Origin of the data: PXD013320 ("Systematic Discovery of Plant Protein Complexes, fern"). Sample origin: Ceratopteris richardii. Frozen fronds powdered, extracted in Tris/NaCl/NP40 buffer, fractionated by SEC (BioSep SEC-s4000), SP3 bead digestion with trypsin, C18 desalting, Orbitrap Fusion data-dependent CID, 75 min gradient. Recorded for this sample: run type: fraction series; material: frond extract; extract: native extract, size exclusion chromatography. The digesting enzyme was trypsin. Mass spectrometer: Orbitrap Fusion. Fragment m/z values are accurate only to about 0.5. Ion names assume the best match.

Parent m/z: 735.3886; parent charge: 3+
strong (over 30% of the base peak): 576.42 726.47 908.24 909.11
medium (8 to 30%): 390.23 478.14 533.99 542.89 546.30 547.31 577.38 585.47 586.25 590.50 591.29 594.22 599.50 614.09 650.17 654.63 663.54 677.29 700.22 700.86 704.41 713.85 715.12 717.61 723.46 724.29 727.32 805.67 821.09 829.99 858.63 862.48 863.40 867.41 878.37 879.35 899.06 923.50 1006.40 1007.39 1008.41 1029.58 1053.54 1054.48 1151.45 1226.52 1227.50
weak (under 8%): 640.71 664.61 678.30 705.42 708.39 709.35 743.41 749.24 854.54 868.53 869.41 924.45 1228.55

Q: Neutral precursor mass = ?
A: Evaluating 3 × (m/z − 1.00728) gives 2203.144 Da.

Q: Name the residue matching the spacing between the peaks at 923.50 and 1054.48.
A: The gap amounts to 130.98; the matching residue is methionine (M) at residue mass 131.04.

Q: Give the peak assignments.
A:
390.23 → y3
546.30 → y5
576.42 → y10^2
677.29 → y6
715.12 → b14^2
821.09 → b16-H2O^2
829.99 → b16^2
858.63 → b17^2
908.24 → b18^2
923.50 → y8
924.45 → y8 M+1
1029.58 → b20^2 or y20-H2O^2
1053.54 → b11
1054.48 → y9
1151.45 → y10

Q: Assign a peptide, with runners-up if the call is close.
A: KVIISAPSADAPMFVMGVNEK
Assignment confidence: 0.99

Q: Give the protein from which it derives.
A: Glyceraldehyde-3-phosphate dehydrogenase (KP509_08G060200, A0A8T2U630), residues 210 to 230.